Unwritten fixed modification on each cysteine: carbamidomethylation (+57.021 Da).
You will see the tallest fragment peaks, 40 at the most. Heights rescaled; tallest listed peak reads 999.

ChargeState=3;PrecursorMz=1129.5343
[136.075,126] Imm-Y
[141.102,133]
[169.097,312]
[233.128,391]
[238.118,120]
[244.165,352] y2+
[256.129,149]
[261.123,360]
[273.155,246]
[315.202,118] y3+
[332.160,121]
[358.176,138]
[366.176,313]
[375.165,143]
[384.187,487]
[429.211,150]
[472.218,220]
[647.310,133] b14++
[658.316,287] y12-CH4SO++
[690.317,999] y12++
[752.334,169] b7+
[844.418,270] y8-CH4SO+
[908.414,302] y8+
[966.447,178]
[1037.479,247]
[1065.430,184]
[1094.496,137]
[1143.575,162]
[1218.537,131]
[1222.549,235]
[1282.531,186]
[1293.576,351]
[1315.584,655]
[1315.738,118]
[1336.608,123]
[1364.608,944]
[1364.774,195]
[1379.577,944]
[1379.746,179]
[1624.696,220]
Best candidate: GPPAYHETLAGGAAAPYPASQPPYNPAYM[Oxidation]DAPK (low)
Observed mass: 3385.581 Da

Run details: The sample derives from Homo sapiens. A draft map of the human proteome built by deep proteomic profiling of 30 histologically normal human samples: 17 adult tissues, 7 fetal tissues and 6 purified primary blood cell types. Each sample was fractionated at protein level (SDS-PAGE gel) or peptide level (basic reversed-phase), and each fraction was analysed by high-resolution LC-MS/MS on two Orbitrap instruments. Sample conditions: clinical group: histologically normal; time: adult; material: CD8+ T cells; extract: basic reversed-phase peptide fractionation; method: basic reversed-phase fractionation, LTQ Orbitrap Elite; fraction: 13. Fragmentation was carried out by HCD.